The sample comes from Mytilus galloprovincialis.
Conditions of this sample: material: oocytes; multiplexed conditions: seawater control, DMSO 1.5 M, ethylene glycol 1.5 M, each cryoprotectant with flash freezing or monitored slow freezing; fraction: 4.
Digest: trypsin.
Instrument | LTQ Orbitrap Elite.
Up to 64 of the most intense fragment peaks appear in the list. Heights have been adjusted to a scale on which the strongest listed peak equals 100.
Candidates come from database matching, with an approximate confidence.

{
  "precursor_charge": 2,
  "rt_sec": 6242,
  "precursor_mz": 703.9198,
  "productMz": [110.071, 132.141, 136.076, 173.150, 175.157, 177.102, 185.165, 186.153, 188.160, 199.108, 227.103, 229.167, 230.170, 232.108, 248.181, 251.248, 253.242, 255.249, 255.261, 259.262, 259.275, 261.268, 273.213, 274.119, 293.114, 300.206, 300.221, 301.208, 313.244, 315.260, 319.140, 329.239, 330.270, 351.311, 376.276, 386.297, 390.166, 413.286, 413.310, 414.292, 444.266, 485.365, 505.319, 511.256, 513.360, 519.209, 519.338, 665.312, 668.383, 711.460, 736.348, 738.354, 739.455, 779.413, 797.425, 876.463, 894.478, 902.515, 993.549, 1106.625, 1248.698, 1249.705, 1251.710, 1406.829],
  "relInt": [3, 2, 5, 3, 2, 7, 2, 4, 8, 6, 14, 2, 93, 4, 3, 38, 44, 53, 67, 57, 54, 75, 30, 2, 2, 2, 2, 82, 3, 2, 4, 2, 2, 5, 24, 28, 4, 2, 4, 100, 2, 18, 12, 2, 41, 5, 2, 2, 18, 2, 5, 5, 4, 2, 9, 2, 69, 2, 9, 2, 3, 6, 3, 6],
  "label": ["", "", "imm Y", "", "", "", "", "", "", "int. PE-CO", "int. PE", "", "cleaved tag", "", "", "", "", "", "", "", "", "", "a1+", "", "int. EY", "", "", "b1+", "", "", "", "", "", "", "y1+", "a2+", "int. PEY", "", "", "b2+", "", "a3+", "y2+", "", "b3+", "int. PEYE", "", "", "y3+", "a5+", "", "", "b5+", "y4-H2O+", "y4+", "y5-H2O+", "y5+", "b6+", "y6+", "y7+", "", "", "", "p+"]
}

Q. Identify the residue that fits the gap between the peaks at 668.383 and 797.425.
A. Gap of 129.042 observed, consistent with residue mass 129.043 for glutamate (E).

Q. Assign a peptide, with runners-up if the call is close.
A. (tmt)-ALVPEYEK(tmt)
Match confidence: 0.99

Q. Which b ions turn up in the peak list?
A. b1, b2, b3, b5 and b6.

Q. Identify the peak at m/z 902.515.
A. The identity of the m/z 902.515 peak is b6+: the first 6 residues (ALVPEY), charge 1+.

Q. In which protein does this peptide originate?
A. Protein disulfide-isomerase (MGAL_10B011470, A0A8B6EJ02), residues 57 to 64; it is shared, with other genes numbering 1.